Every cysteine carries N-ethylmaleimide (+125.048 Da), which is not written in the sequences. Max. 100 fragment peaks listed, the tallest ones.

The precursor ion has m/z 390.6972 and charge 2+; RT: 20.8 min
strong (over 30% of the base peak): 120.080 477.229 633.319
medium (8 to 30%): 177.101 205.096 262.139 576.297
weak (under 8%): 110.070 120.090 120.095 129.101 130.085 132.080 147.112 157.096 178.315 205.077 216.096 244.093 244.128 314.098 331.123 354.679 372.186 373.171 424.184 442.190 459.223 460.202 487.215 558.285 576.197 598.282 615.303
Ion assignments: {"147.112": "y1+ +K", "262.139": "y2+ +D", "477.229": "y4+ +SQ", "576.297": "y5+ +V", "633.319": "y6+ +G", "205.096": "b2+ +FG", "129.101": "y1-H2O+", "130.085": "y1-NH3+", "244.128": "y2-H2O+", "372.186": "y3-H2O+", "373.171": "y3-NH3+", "459.223": "y4-H2O+", "460.202": "y4-NH3+", "558.285": "y5-H2O+", "615.303": "y6-H2O+", "177.101": "a2+", "157.096": "internal-GV", "216.096": "internal-SQ", "244.093": "internal-QD", "331.123": "internal-SQD", "120.080": "immonium F"}
Best hit: FGVSQDK - confident
Modified residues: none
Elemental formula: C34H53N9O12
Theoretical neutral mass: 779.3814 Da
Backbone bonds with an ion: 5 of 6
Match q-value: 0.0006
Precursor neutral mass: 779.380 Da

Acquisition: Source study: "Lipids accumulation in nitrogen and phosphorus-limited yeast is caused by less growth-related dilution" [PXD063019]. The study's record names Yarrowia lipolytica and Rhodotorula toruloides. Conditions of this sample: strain: IFO0880; material: cells; method: label-free data-dependent acquisition, Orbitrap Fusion Lumos. Digested with trypsin. MS2 fragmentation method: HCD.